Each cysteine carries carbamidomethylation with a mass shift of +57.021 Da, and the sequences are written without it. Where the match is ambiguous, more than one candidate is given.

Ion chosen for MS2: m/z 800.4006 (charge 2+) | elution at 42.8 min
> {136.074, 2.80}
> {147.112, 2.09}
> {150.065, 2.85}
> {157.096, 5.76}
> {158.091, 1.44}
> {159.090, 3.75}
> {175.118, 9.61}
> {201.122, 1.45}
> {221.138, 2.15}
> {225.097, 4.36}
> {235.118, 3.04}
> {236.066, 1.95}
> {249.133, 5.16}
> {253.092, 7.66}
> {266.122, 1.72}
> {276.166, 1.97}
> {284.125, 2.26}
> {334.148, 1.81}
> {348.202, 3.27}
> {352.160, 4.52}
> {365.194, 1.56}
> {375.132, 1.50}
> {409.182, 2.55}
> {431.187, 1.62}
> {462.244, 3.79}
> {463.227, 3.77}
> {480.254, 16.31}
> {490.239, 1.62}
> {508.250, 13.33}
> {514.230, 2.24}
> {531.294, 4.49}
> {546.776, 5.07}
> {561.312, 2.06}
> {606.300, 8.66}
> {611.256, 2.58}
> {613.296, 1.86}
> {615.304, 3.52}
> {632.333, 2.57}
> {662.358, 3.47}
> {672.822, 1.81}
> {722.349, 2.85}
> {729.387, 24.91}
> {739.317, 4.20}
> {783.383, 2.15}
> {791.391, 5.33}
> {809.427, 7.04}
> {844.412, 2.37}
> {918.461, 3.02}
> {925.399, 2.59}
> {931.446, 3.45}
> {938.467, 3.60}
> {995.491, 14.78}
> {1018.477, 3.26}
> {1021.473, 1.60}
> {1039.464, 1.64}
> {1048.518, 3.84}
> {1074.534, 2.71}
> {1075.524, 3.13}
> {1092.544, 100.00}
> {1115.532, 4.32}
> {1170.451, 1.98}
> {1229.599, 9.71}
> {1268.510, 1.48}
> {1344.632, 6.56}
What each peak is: 175.118 [y1 +R] | 276.166 [y2 +T] | 462.244 [y3 +W] | 561.312 [y4 +V] | 662.358 [y5 +T] | 809.427 [y6 +F] | 938.467 [y7 +E] | 995.491 [y8 +G] | 1092.544 [y9 +P] | 546.776 [y9++] | 1229.599 [y10 +H] | 615.304 [y10++] | 1344.632 [y11 +N(+0.98)] | 672.822 [y11++] | 722.349 [y12++ +V] | 157.096 [b2 +GV] | 508.250 [b5 +VN(+0.98)H] | 158.091 [y1-NH3] | 1074.534 [y9-H2O] | 1075.524 [y9-NH3] | 606.300 [y10-H2O++] | 490.239 [b5-H2O] | 1021.473 [b10-H2O] | 480.254 [a5] | 791.391 [precursor-H2O++] | 201.122 [int TV] | 225.097 [int N(+0.98)H-CO] | 235.118 [int HP] | 253.092 [int N(+0.98)H] | 284.125 [int PGE] | 352.160 [int VN(+0.98)H] | 159.090 [immonium W]
Peptide: GVVN(+0.98)HPGEFTVWTR
Posterior probability: 0.99
Elemental formula: C73H106N20O21 | Monoisotopic mass: 1598.7841 Da | Precursor error: +1.6 ppm | Explained intensity: 71% | Cleavages seen: 12 of 13 | Observed mass: 1598.787 Da

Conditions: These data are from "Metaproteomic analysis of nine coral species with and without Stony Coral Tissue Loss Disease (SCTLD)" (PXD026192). Coral skeleton with tissue was lysed in 5% SDS by brushing and tip sonication, then reduced (DTT), alkylated (CAA) and trypsin-digested on micro S-traps; label-free bottom-up LC-MS/MS on an Orbitrap Fusion Lumos. The enzyme used for digestion was trypsin. Data were collected on Orbitrap Fusion Lumos.